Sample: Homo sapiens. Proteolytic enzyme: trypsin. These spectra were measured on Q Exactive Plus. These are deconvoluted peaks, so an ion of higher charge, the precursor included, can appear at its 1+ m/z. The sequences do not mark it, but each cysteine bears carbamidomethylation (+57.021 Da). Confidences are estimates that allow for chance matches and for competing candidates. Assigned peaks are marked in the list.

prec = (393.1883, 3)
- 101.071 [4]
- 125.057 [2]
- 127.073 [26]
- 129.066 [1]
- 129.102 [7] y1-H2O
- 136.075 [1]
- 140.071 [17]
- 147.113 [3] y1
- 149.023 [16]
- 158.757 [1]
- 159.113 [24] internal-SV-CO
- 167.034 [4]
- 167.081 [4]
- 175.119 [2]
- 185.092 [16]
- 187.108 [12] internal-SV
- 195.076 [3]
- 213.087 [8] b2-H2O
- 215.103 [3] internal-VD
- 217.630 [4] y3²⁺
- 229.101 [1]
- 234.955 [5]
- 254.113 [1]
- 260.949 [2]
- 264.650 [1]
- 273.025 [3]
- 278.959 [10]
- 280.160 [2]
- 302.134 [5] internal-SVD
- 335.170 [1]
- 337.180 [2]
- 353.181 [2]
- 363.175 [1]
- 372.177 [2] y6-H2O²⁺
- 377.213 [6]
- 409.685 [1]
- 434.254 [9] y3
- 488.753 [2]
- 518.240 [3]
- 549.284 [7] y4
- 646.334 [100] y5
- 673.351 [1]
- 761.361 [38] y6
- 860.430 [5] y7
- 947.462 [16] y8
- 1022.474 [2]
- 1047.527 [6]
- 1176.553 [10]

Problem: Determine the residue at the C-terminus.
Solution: That is lysine (K).

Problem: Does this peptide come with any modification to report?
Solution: No, none.

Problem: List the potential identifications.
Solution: ETSVDPDMRK (99%)